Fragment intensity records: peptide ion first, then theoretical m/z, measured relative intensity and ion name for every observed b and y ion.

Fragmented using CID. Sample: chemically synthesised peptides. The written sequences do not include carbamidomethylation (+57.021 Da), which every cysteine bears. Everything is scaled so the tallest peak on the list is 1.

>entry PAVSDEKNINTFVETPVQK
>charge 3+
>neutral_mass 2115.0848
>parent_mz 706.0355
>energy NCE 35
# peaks
m/z 800.451; rel 1.00; annotation y7 / m/z 924.971; rel 0.90; annotation y16++ / m/z 471.293; rel 0.58; annotation y4
m/z 572.340; rel 0.55; annotation y5 / m/z 823.941; rel 0.43; annotation y14++ / m/z 947.520; rel 0.43; annotation y8
m/z 974.505; rel 0.41; annotation y17++ / m/z 658.828; rel 0.31; annotation b12++ / m/z 1010.023; rel 0.28; annotation y18++
m/z 599.267; rel 0.25; annotation b6 / m/z 881.455; rel 0.23; annotation y15++ / m/z 585.293; rel 0.21; annotation b11++
m/z 470.225; rel 0.20; annotation b5 / m/z 985.497; rel 0.18; annotation b18++ / m/z 534.770; rel 0.17; annotation b10++
m/z 1048.567; rel 0.16; annotation y9 / m/z 954.489; rel 0.15; annotation b9 / m/z 268.166; rel 0.14; annotation b3
m/z 695.372; rel 0.13; annotation y12++ / m/z 1068.532; rel 0.13; annotation b10 / m/z 772.883; rel 0.11; annotation b14++
m/z 638.351; rel 0.10; annotation y11++ / m/z 727.362; rel 0.10; annotation b7 / m/z 759.420; rel 0.09; annotation y13++
m/z 841.405; rel 0.09; annotation b8 / m/z 581.809; rel 0.08; annotation y10++ / m/z 921.468; rel 0.08; annotation b17++
m/z 1162.610; rel 0.08; annotation y10 / m/z 355.198; rel 0.07; annotation b4 / m/z 477.748; rel 0.07; annotation b9++
m/z 474.263; rel 0.06; annotation y8++ / m/z 524.787; rel 0.06; annotation y9++ / m/z 1169.580; rel 0.05; annotation b11
m/z 275.171; rel 0.04; annotation y2 / m/z 286.674; rel 0.04; annotation y5++ / m/z 374.240; rel 0.03; annotation y3
m/z 400.729; rel 0.03; annotation y7++ / m/z 1316.648; rel 0.03; annotation b12 / m/z 351.195; rel 0.02; annotation y6++
m/z 421.206; rel 0.02; annotation b8++ / m/z 364.185; rel 0.01; annotation b7++

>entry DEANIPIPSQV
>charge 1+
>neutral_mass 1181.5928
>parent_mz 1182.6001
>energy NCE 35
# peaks
m/z 640.294; rel 1.00; annotation b6 / m/z 753.378; rel 0.58; annotation b7 / m/z 430.157; rel 0.33; annotation b4
m/z 543.241; rel 0.20; annotation b5 / m/z 1065.521; rel 0.17; annotation b10 / m/z 937.463; rel 0.05; annotation b9
m/z 938.531; rel 0.05; annotation y9 / m/z 867.493; rel 0.04; annotation y8

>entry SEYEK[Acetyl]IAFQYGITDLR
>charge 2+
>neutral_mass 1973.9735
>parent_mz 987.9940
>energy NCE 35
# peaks
m/z 1183.611; rel 1.00; annotation y10 / m/z 1112.573; rel 0.68; annotation y9 / m/z 674.383; rel 0.62; annotation y6
m/z 837.446; rel 0.59; annotation y7 / m/z 965.505; rel 0.58; annotation y8 / m/z 1301.605; rel 0.46; annotation b10
m/z 1471.710; rel 0.35; annotation b12 / m/z 792.377; rel 0.32; annotation b6 / m/z 1296.695; rel 0.32; annotation y11
m/z 863.415; rel 0.31; annotation b7 / m/z 504.278; rel 0.27; annotation y4 / m/z 1138.542; rel 0.26; annotation b9
m/z 1010.483; rel 0.22; annotation b8 / m/z 679.293; rel 0.18; annotation b5 / m/z 617.362; rel 0.13; annotation y5
m/z 879.957; rel 0.13; annotation y14++ / m/z 1358.626; rel 0.12; annotation b11 / m/z 1572.758; rel 0.10; annotation b13
m/z 288.203; rel 0.08; annotation y2 / m/z 1466.800; rel 0.08; annotation y12 / m/z 403.230; rel 0.07; annotation y3
m/z 1687.785; rel 0.06; annotation b14 / m/z 1800.869; rel 0.05; annotation b15 / m/z 509.188; rel 0.04; annotation b4
m/z 679.817; rel 0.03; annotation b11++ / m/z 380.145; rel 0.02; annotation b3 / m/z 733.904; rel 0.02; annotation y12++
m/z 798.425; rel 0.02; annotation y13++ / m/z 651.306; rel 0.01; annotation b10++ / m/z 944.478; rel 0.01; annotation y15++

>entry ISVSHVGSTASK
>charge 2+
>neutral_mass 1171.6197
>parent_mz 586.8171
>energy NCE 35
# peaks
m/z 530.275; rel 1.00; annotation y11++ / m/z 550.283; rel 0.97; annotation y6 / m/z 486.759; rel 0.72; annotation y10++
m/z 873.442; rel 0.72; annotation y9 / m/z 649.352; rel 0.69; annotation y7 / m/z 786.410; rel 0.51; annotation y8
m/z 437.225; rel 0.44; annotation y9++ / m/z 623.351; rel 0.36; annotation b6 / m/z 393.709; rel 0.26; annotation y8++
m/z 972.511; rel 0.21; annotation y10 / m/z 524.283; rel 0.20; annotation b5 / m/z 493.262; rel 0.13; annotation y5
m/z 1026.521; rel 0.11; annotation b11 / m/z 939.489; rel 0.10; annotation b10 / m/z 234.145; rel 0.08; annotation y2
m/z 680.373; rel 0.07; annotation b7 / m/z 1059.543; rel 0.07; annotation y11 / m/z 201.123; rel 0.05; annotation b2
m/z 387.224; rel 0.05; annotation b4 / m/z 406.230; rel 0.05; annotation y4 / m/z 305.182; rel 0.03; annotation y3
m/z 767.405; rel 0.03; annotation b8 / m/z 868.452; rel 0.03; annotation b9 / m/z 513.764; rel 0.02; annotation b11++

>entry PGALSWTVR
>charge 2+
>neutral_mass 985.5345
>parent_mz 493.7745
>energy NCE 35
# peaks
m/z 648.346; rel 1.00; annotation y5 / m/z 226.119; rel 0.42; annotation b3 / m/z 561.314; rel 0.37; annotation y4
m/z 889.489; rel 0.37; annotation y8 / m/z 761.430; rel 0.35; annotation y6 / m/z 832.468; rel 0.26; annotation y7
m/z 339.203; rel 0.19; annotation b4 / m/z 375.235; rel 0.15; annotation y3 / m/z 155.081; rel 0.12; annotation b2
m/z 426.235; rel 0.11; annotation b5 / m/z 175.119; rel 0.06; annotation y1 / m/z 381.219; rel 0.05; annotation y6++
m/z 274.187; rel 0.04; annotation y2 / m/z 416.737; rel 0.04; annotation y7++ / m/z 612.314; rel 0.04; annotation b6
m/z 445.248; rel 0.03; annotation y8++ / m/z 713.362; rel 0.03; annotation b7 / m/z 812.430; rel 0.03; annotation b8

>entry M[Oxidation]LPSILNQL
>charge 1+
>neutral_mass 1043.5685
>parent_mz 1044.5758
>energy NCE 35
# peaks
m/z 784.456; rel 1.00; annotation y7 / m/z 913.481; rel 0.36; annotation b8 / m/z 671.380; rel 0.21; annotation b6
m/z 785.423; rel 0.16; annotation b7 / m/z 558.296; rel 0.10; annotation b5 / m/z 600.372; rel 0.07; annotation y5
m/z 487.287; rel 0.03; annotation y4 / m/z 445.212; rel 0.02; annotation b4 / m/z 897.540; rel 0.02; annotation y8